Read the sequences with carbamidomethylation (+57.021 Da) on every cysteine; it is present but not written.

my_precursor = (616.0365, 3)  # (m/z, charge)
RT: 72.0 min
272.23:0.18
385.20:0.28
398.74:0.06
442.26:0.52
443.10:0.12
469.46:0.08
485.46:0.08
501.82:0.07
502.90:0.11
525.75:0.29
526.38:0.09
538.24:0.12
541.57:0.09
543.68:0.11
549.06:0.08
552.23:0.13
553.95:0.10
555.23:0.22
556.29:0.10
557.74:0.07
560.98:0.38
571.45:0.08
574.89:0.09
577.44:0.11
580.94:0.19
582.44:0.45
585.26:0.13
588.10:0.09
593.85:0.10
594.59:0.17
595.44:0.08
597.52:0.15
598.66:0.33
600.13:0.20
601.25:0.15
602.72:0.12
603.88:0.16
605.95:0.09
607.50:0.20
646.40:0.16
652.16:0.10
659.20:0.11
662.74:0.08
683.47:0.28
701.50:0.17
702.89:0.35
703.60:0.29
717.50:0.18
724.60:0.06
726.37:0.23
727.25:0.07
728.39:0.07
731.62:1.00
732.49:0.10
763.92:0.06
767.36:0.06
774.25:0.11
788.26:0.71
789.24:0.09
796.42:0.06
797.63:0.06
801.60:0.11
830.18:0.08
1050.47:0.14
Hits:
- HALYIQPGGLLAGIGLPR, confident
Molecular formula: C86H140N24O21 | Error: +13.6 ppm | Bonds covered: 9 of 17 | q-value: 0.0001
Fragment annotation: 731.62 b15²⁺, 788.26 b16²⁺, 442.26 y4, 582.44 b11²⁺, 560.98 y12²⁺, 702.89 b14²⁺, 525.75 b10²⁺, 385.20 y3, 683.47 y7, 726.37 b6, 555.23 y5, 272.23 y2, 646.40 b13²⁺, 1050.47 b10, 443.10 y4 M+1, 556.29 y5 M+1, 485.46 b4, 469.46 b9²⁺, 727.25 b6 M+1, 398.74 y8²⁺, 796.42 y8

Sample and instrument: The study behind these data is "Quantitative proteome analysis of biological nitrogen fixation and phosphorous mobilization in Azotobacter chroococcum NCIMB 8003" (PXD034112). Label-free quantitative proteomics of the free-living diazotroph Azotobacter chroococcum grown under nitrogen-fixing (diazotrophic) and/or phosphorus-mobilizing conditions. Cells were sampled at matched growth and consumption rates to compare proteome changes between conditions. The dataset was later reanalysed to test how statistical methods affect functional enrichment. Protein cleavage by trypsin. Which instrument and fragmentation? Orbitrap Fusion and CID. MS2 resolution: low (0.5 m/z tolerance).